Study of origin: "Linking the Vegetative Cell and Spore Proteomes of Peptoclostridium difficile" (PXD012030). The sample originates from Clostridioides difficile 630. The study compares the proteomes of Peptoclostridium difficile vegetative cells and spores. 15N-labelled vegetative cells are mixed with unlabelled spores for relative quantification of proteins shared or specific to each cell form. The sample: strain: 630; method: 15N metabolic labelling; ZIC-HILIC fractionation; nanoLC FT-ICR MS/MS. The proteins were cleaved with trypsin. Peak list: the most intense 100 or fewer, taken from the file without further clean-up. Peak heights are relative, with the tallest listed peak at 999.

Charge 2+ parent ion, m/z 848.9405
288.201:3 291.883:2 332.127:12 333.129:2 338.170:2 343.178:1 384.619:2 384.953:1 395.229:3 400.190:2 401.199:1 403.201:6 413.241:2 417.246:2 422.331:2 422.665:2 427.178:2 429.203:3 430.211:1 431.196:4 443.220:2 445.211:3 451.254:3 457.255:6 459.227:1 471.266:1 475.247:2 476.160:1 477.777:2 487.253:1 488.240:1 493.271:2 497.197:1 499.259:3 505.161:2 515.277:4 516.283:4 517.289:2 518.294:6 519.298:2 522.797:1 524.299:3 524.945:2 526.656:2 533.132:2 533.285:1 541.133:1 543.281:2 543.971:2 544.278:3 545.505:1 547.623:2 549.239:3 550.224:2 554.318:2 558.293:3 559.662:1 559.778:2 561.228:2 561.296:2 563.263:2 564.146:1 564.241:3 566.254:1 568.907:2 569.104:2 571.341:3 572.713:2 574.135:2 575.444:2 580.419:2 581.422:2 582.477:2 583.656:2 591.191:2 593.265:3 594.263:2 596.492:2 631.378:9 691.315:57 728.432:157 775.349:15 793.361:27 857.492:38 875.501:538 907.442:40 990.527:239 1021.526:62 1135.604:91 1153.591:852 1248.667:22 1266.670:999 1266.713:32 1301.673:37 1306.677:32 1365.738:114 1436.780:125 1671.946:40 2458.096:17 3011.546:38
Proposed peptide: MEAVLYDFPLTEIR (0.99)
Modified residues: none
Calculated monoisotopic mass: 1695.8542 Da
Peptide ends: one end was not made by the enzyme
Explained peaks: 288.20: y_2 +IR, 417.25: y_3 +E, 518.29: y_4 +T, 631.38: y_5 +L, 728.43: y_6 +P, 875.50: y_7 +F, 990.53: y_8 +D, 1153.59: y_9 +Y, 1266.67: y_10 +L, 1365.74: y_11 +V, 1436.78: y_12 +A, 332.13: b_3 +MEA, 431.20: b_4 +V, 544.28: b_5 +L, 857.49: y_7-H2O, 487.25: y_8-NH3(2+), 1248.67: y_10-H2O, 403.20: a_4, 516.28: a_5, 413.24: internal-EAVL, 554.32: internal-PLTEI, 333.13: b_3 iso1, 517.29: a_5 iso1, 519.30: y_4 iso1